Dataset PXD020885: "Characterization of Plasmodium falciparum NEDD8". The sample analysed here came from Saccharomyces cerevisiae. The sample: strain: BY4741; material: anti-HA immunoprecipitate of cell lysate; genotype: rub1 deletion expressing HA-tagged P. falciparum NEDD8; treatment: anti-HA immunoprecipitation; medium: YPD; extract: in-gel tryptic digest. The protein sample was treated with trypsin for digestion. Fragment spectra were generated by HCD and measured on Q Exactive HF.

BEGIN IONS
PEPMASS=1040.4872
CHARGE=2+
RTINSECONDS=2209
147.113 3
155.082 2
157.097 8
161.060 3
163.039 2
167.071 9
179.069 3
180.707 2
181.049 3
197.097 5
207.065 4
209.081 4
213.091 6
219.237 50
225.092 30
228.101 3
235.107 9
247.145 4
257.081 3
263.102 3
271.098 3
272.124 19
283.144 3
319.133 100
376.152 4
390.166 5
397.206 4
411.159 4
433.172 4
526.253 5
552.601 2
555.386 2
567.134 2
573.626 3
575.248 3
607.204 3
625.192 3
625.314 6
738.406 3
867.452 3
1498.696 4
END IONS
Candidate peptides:
1. GVDFYGPYDAQELVESYK [99%]
Mods: none | Elemental formula: C96H134N20O32 | Calculated monoisotopic mass: 2078.9473 Da | Intensity explained: 16% | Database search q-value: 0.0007 | Protein match: Sulfate adenylyltransferase (MET3, P08536) | Organism: Saccharomyces cerevisiae | Observed mass: 2078.960 Da
Fragment ions: 147.11 is y1 | 157.10 is b2 | 272.12 is b3 | 397.21 is y3 | 526.25 is y4 | 625.31 is y5 | 738.41 is y6 | 867.45 is y7 | 1498.70 is y13